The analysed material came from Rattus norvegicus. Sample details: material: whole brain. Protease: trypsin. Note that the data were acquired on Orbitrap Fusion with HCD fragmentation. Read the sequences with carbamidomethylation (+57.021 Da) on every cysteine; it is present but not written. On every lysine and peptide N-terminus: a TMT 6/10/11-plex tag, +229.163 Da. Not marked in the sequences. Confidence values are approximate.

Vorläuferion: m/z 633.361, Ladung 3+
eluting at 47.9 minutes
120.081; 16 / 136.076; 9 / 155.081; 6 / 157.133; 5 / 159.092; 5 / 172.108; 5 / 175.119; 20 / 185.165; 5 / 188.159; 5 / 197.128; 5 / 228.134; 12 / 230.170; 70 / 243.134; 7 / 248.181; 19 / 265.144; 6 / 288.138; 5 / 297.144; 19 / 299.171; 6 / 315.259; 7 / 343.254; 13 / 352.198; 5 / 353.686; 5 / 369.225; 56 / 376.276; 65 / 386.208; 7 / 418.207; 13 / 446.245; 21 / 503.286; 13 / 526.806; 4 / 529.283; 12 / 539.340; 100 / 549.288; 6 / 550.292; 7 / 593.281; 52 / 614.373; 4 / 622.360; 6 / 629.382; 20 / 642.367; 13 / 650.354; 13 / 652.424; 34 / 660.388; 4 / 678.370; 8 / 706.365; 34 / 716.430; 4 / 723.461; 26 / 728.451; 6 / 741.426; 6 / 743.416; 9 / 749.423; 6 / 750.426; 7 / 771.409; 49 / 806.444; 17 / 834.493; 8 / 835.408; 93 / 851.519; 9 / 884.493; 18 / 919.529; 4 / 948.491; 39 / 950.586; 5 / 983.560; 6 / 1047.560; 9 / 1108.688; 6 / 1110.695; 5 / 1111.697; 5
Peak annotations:
y1+: 376.276
y2+: 539.340
y3+: 652.424
y4+: 723.461
y5+: 851.519
y6+: 950.586
b2+: 446.245
b3+: 593.281
b4+: 706.365
b5+: 835.408
b6+: 948.491
b7+: 1047.560
y5-NH3+: 834.493
b3-CH4SO+: 529.283
b4-CH4SO+: 642.367
b5-CH4SO+: 771.409
b6-CH4SO+: 884.493
b7-CH4SO+: 983.560
a4+: 678.370
int(VQ): 228.134
int(LE): 243.134
int(VQA): 299.171
imm(Y): 136.076
intact tag: 230.170
Peptide: SEM(ox)LEIVQAIYK, probability 99%
Modified residues: oxidation on M3
Elemental formula: C80[13C]8H146N16[15N]2O25S
Cleavages seen: 10 of 11
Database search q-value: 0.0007
Protein match: Hippocalcin-like protein 1 (Hpcal1, P62749)
Protein positions: 119-130
Order not fixed by the main ion series: S1-E2